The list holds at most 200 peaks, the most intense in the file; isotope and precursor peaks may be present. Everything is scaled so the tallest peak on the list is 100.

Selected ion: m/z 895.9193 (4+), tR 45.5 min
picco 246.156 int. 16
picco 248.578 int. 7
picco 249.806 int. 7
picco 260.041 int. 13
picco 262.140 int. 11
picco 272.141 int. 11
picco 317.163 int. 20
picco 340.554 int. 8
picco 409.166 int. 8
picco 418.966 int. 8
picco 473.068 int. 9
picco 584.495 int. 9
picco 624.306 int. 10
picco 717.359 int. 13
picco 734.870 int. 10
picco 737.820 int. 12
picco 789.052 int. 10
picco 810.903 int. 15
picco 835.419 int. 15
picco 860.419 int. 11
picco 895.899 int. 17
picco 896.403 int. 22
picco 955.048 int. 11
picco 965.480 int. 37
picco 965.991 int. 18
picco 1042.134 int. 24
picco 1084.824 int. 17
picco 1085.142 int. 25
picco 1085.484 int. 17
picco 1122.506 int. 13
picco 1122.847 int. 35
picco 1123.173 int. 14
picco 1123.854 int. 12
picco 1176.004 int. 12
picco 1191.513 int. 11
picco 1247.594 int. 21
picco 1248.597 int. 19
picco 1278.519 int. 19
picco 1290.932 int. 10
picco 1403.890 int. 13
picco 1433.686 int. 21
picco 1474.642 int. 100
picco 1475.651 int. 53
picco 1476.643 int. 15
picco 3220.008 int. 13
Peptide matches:
- TLLEGEESRMSGEC(cam)APNVSVSVSTSHTTISGGGSR selected as M+1 - 30%
- TLLEGEESR(cit)MSGEC(cam)APNVSVSVSTSHTTISGGGSR - 10%
- anything else - 60%
The 1 Da shift has two readings: isotope or deamidation.
Labelled peaks (first sequence): 317.16: y7++; 624.31: y13++; 717.36: y15++; 835.42: y9+; 965.48: y20++; 1084.82: y32+++; 1122.51: y33+++; 1122.85: y33+++ iso1; 1123.17: y33+++ iso2; 1247.59: y13+; 1248.60: y13+ iso1; 1433.69: y15+

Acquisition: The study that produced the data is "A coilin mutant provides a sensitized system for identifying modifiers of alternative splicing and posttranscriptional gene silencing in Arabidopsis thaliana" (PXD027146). Sample organism: Arabidopsis thaliana. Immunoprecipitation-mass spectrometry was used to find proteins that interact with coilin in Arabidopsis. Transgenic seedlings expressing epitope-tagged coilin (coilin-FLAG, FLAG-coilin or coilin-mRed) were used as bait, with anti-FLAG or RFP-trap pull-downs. Conditions of this sample: strain: Col-0; material: seedlings; time: 2 weeks old. Digestion was done with trypsin. Setup: Q Exactive, HCD.